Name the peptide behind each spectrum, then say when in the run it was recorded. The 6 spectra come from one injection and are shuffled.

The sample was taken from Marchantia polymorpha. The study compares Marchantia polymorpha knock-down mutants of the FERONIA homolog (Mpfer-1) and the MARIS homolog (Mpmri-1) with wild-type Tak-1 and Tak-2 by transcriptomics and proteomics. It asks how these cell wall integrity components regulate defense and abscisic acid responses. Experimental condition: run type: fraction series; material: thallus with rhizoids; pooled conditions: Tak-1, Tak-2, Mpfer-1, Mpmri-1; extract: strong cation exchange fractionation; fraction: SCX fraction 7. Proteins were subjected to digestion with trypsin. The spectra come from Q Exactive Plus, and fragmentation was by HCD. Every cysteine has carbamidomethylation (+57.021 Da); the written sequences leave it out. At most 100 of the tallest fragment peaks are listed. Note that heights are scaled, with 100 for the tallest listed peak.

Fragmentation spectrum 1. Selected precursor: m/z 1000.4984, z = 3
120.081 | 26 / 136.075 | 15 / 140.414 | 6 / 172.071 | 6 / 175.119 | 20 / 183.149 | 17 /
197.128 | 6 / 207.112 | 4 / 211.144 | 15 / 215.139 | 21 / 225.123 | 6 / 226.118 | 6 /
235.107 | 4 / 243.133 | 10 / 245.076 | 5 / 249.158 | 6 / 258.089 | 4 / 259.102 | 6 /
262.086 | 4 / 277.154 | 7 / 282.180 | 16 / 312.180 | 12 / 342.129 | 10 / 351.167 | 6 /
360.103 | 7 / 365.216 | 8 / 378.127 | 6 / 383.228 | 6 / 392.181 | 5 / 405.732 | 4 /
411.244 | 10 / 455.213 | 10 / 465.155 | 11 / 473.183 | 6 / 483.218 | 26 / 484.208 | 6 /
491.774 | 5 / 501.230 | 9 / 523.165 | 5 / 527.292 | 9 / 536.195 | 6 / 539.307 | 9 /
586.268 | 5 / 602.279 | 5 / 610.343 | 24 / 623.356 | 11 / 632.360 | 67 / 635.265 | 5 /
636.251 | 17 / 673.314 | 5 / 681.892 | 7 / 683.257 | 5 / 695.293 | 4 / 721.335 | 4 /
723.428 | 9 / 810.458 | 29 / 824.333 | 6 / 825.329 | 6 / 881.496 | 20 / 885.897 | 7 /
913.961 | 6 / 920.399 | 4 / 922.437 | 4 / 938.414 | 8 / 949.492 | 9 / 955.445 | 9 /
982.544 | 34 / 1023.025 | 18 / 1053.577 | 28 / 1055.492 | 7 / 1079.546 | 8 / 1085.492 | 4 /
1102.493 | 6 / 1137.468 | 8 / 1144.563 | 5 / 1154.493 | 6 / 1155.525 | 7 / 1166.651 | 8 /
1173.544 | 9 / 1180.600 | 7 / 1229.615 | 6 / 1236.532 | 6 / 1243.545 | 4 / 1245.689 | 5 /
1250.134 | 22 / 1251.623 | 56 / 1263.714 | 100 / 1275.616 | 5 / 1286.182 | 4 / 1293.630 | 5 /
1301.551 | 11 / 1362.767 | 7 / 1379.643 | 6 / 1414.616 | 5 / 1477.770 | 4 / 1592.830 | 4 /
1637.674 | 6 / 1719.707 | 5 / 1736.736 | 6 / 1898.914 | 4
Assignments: 120.081 [imm(F)], 172.071 [int(GN)], 175.119 [y_1], 183.149 [int(PL-CO)], 197.128 [int(VP)], 207.112 [int(SF-CO)], 211.144 [int(PL)], 215.139 [a_2], 225.123 [b_2-H2O], 235.107 [int(SF)], 243.133 [b_2], 245.076 [int(DE)], 259.102 [int(GNS)], 282.180 [int(PLA)], 312.180 [y_2], 342.129 [int(PDE)], 378.127 [int(FDD)], 383.228 [int(PLAT)], 405.732 [y_7 2+], 411.244 [y_3], 455.213 [int(PDEL)], 483.218 [b_5-H2O], 484.208 [b_5-NH3], 491.774 [y_9 2+], 501.230 [b_5], 527.292 [y_10 2+], 539.307 [y_4], 602.279 [int(PDELF)], 610.343 [y_5], 623.356 [y_12-H2O 2+], 632.360 [y_12 2+], 673.314 [int(PDELFA)], 681.892 [y_13 2+], 695.293 [b_7-H2O], 723.428 [y_6], 810.458 [y_7], 824.333 [b_8-H2O], 825.329 [b_8-NH3], 881.496 [y_8], 913.961 [y_17 2+], 938.414 [b_9-NH3], 949.492 [y_18 2+], 955.445 [b_9], 982.544 [y_9], 1023.025 [y_19 2+], 1053.577 [y_10], 1085.492 [b_10-NH3], 1102.493 [b_10], 1155.525 [b_11-H2O], 1166.651 [y_11], 1173.544 [b_11], 1243.545 [b_12-NH3], 1245.689 [y_12-H2O], 1250.134 [y_23 2+], 1263.714 [y_12], 1293.630 [y_24 2+], 1362.767 [y_13], 1592.830 [y_15], 1637.674 [b_15], 1719.707 [b_16-NH3], 1736.736 [b_16]
First choice: ELGNSPDELFASFDDVPLATASIAQVHR
Estimated confidence: 99%
tR = 96.1 min

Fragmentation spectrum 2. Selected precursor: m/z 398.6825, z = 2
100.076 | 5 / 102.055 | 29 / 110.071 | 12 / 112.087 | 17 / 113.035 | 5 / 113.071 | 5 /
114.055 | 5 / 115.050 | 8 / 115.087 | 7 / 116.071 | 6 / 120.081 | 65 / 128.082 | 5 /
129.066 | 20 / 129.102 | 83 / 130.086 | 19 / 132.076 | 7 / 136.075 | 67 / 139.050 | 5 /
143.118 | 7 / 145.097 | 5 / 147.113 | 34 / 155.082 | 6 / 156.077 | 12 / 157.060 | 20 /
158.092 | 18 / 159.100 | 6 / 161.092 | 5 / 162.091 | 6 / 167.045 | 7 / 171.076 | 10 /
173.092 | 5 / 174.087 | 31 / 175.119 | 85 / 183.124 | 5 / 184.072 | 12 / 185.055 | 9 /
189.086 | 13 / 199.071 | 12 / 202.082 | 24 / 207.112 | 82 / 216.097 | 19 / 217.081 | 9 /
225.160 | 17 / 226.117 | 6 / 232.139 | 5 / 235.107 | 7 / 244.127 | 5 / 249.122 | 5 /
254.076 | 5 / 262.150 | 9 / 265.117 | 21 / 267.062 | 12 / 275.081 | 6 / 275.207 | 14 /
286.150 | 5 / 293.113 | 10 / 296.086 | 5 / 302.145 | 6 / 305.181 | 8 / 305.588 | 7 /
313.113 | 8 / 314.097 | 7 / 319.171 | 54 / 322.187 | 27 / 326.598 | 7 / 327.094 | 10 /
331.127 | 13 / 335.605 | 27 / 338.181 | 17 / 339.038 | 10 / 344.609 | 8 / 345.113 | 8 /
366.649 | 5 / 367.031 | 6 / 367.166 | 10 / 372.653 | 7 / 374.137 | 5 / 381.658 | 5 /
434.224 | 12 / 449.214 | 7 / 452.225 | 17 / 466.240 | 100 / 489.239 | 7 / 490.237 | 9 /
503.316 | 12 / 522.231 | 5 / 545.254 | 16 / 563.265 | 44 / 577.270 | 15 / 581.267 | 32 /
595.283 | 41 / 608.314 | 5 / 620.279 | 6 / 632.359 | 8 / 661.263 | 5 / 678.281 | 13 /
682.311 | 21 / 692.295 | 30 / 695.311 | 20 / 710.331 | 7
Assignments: 102.055 [imm(E)], 112.087 [imm(R-NH3)], 120.081 [imm(F)], 158.092 [y_1-NH3], 174.087 [a_2], 175.119 [y_1], 184.072 [b_2-H2O], 185.055 [b_2-NH3], 202.082 [b_2], 262.150 [y_2], 302.145 [y_3-NH3], 313.113 [b_3-H2O], 314.097 [b_3-NH3], 319.171 [y_3], 331.127 [b_3], 449.214 [y_4-NH3], 466.240 [y_4], 577.270 [y_5-H2O], 595.283 [y_5], 682.311 [y_6]
First choice: NSEFGSR
Estimated confidence: 99%
tR = 10.4 min

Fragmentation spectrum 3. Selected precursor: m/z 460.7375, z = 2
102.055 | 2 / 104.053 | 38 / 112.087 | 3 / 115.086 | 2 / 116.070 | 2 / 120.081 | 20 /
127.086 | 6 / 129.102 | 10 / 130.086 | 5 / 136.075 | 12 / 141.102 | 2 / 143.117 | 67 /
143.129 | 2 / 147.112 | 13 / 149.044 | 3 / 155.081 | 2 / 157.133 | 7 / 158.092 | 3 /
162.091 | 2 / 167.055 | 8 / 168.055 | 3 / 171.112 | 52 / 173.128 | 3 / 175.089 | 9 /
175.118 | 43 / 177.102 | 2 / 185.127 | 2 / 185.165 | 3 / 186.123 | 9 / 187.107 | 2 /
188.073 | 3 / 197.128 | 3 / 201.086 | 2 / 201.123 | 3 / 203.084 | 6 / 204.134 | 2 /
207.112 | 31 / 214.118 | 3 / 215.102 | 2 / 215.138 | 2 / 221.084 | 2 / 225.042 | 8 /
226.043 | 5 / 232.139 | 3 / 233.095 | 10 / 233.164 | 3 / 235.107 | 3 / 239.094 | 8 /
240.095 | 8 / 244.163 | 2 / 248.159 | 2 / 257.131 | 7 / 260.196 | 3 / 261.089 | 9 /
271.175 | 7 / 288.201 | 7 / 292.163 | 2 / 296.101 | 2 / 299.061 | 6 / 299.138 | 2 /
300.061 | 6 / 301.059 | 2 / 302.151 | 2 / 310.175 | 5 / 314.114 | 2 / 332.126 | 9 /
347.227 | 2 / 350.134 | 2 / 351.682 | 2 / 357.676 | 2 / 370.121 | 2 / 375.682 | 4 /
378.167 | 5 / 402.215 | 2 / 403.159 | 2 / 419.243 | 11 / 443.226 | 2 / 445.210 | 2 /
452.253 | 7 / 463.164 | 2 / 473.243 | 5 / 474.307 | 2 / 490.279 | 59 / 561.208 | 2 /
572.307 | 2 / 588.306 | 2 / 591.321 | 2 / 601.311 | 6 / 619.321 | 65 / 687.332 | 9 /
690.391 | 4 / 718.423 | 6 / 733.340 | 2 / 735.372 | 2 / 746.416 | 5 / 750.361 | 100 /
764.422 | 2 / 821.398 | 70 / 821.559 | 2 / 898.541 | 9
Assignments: 102.055 [imm(E)], 104.053 [imm(M)], 112.087 [imm(R-NH3)], 143.117 [a_2], 158.092 [y_1-NH3], 171.112 [b_2], 175.089 [int(AM-CO)], 175.118 [y_1], 201.086 [int(EA)], 203.084 [int(AM)], 233.095 [int(ME-CO)], 261.089 [int(ME)], 271.175 [y_2-NH3], 288.201 [y_2], 302.151 [b_3], 314.114 [int(AME-H2O)], 332.126 [int(AME)], 375.682 [y_6 2+], 402.215 [y_3-NH3], 419.243 [y_3], 445.210 [int(EAMI)], 463.164 [int(MEAM)], 490.279 [y_4], 601.311 [y_5-H2O], 619.321 [y_5], 733.340 [y_6-NH3], 750.361 [y_6], 821.398 [y_7]
First choice: VAMEAMIR
Estimated confidence: 99%
tR = 53.6 min

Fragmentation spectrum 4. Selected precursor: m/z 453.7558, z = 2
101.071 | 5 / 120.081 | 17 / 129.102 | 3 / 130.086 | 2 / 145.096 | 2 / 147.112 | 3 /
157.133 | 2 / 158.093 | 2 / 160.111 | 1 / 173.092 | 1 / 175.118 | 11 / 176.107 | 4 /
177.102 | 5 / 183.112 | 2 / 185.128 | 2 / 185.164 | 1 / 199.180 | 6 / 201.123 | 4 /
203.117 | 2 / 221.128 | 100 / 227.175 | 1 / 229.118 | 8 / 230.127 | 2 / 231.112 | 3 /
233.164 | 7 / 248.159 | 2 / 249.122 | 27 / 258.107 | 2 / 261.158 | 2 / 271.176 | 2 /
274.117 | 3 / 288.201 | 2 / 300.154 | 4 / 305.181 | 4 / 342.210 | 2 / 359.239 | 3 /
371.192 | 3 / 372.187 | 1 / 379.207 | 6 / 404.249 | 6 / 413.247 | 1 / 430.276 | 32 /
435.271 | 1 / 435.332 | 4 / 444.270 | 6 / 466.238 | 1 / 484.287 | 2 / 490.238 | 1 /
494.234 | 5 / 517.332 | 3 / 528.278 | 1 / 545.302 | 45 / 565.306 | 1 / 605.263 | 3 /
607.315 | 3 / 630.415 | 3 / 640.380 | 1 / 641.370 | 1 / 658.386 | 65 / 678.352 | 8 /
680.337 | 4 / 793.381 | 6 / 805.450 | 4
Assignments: 120.081 [imm(F)], 157.133 [int(AI-CO)], 158.093 [y_1-NH3], 175.118 [y_1], 185.128 [int(AI)], 201.123 [int(ID-CO)], 221.128 [a_2], 229.118 [int(ID)], 231.112 [b_2-H2O], 233.164 [int(FI-CO)], 249.122 [b_2], 258.107 [int(DAA)], 261.158 [int(FI)], 271.176 [y_2-NH3], 288.201 [y_2], 300.154 [int(IDA)], 342.210 [y_3-NH3], 359.239 [y_3], 371.192 [int(IDAA)], 413.247 [y_4-NH3], 430.276 [y_4], 528.278 [y_5-NH3], 545.302 [y_5], 640.380 [y_6-H2O], 658.386 [y_6], 805.450 [y_7]
First choice: TFIDAAIR
Estimated confidence: 99%
Another precursor seems to contribute: QFLIVGTK (2+), giving 147.112 [y_1], 248.159 [y_2], 305.181 [y_3], 404.249 [y_4], 517.332 [y_5], 630.415 [y_6]
tR = 63.5 min

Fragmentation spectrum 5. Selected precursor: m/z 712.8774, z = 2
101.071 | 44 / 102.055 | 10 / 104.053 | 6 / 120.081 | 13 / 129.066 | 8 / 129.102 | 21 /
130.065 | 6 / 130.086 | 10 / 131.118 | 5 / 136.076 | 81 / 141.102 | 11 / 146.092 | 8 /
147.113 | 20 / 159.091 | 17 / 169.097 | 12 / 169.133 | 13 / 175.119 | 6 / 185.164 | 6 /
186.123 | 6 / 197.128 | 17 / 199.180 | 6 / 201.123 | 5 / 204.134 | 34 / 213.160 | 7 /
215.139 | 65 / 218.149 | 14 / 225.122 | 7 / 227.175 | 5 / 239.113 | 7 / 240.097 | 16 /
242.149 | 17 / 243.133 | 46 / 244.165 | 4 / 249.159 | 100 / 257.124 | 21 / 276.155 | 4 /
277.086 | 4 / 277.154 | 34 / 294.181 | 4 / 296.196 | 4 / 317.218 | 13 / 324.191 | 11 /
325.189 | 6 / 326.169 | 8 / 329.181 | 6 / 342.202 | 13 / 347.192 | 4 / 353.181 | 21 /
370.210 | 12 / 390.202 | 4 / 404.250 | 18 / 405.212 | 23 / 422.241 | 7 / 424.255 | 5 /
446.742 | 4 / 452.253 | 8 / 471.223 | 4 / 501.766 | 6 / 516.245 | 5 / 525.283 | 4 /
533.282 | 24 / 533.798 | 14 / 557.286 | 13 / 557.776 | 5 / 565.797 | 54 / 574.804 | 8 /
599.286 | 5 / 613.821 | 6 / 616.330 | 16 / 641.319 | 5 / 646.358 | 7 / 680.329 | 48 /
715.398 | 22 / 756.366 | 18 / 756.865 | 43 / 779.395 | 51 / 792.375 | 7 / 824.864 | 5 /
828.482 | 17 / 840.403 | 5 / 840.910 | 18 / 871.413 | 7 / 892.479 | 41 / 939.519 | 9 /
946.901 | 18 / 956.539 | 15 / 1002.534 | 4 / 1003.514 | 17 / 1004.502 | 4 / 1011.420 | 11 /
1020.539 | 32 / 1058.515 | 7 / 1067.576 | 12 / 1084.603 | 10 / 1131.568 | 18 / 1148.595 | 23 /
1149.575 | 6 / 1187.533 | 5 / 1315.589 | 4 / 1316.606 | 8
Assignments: 101.071 [imm(Q)], 102.055 [imm(E)], 104.053 [imm(M)], 129.102 [y_1-H2O], 130.086 [y_1-NH3], 136.076 [imm(Y)], 147.113 [y_1], 185.164 [int(LV-CO)], 186.123 [y_2-H2O], 201.123 [int(SL)], 204.134 [y_2], 213.160 [int(LV)], 242.149 [int(LQ)], 249.159 [a_2], 257.124 [int(QQ)], 277.086 [int(M[Oxidation]E)], 277.154 [b_2], 317.218 [y_3], 370.210 [int(LQQ)], 390.202 [y_7 2+], 404.250 [y_4], 405.212 [b_3], 446.742 [y_8 2+], 501.766 [y_9-H2O 2+], 516.245 [b_4-NH3], 565.797 [y_10-H2O 2+], 574.804 [y_10 2+], 616.330 [y_6-CH4SO], 646.358 [b_5], 680.329 [y_6], 715.398 [y_7-CH4SO], 779.395 [y_7], 828.482 [y_8-CH4SO], 892.479 [y_8], 956.539 [y_9-CH4SO], 1002.534 [y_9-H2O], 1003.514 [y_9-NH3], 1020.539 [y_9], 1084.603 [y_10-CH4SO], 1131.568 [y_10-NH3], 1148.595 [y_10]
First choice: YLQQLVM[Oxidation]ESLGK
Estimated confidence: 99%
tR = 79.3 min

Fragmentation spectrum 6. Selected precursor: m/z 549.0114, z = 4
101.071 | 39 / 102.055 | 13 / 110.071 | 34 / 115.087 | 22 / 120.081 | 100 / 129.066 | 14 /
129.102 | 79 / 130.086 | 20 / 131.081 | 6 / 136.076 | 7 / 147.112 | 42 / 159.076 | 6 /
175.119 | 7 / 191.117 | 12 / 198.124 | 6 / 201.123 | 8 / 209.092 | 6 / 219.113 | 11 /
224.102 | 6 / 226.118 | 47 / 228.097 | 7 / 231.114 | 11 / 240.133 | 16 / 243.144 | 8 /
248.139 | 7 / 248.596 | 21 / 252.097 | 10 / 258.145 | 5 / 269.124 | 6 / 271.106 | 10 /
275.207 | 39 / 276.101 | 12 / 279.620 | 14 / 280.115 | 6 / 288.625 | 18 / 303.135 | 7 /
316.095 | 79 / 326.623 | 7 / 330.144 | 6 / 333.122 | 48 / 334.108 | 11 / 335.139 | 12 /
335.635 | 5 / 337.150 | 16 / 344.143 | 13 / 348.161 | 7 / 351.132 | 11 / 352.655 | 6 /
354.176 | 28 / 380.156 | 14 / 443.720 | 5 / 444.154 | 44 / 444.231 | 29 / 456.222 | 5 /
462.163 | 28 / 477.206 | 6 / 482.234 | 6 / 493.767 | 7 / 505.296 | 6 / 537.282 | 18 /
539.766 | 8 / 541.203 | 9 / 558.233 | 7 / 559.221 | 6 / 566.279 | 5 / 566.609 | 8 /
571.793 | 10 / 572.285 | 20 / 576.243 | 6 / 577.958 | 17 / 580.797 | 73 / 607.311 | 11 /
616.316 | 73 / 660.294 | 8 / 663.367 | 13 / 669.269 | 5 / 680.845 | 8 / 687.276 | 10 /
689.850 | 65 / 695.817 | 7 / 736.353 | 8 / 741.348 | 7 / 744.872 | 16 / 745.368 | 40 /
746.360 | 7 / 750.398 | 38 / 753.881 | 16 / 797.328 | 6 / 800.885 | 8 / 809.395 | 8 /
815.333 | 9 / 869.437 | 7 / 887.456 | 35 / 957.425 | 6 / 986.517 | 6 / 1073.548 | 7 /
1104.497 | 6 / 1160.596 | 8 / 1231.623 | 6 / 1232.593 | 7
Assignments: 101.071 [imm(Q)], 102.055 [a_1], 110.071 [imm(H)], 120.081 [imm(F)], 129.102 [y_1-H2O], 130.086 [y_1-NH3], 147.112 [y_1], 159.076 [a_2], 191.117 [int(FA-CO)], 198.124 [int(QP-CO)], 219.113 [int(FA)], 226.118 [int(QP)], 240.133 [int(EK-H2O)], 258.145 [int(EK)], 275.207 [y_2], 276.101 [int(M[Oxidation]Q)], 316.095 [b_3-H2O], 333.122 [int(GM[Oxidation]Q)], 334.108 [b_3], 354.176 [int(QPQ)], 444.154 [b_4-H2O], 444.231 [y_8 2+], 462.163 [b_4], 482.234 [int(QPQQ)], 493.767 [y_9 2+], 505.296 [y_4], 537.282 [y_10 2+], 541.203 [b_5-H2O], 559.221 [b_5], 571.793 [y_11-H2O 2+], 572.285 [y_11-NH3 2+], 577.958 [y_16 3+], 580.797 [y_11 2+], 607.311 [y_12-H2O 2+], 616.316 [y_12 2+], 663.367 [y_6], 669.269 [b_6-H2O], 680.845 [y_13-H2O 2+], 687.276 [b_6], 689.850 [y_13 2+], 744.872 [y_14-H2O 2+], 745.368 [y_14-NH3 2+], 750.398 [y_7], 753.881 [y_14 2+], 797.328 [b_7-H2O], 809.395 [y_15-NH3 2+], 815.333 [b_7], 869.437 [y_8-H2O], 887.456 [y_8], 986.517 [y_9], 1073.548 [y_10], 1160.596 [y_11], 1231.623 [y_12]
First choice: EGM[Oxidation]QPQQFASSVHSSATEKK
Estimated confidence: 99%
tR = 35.4 min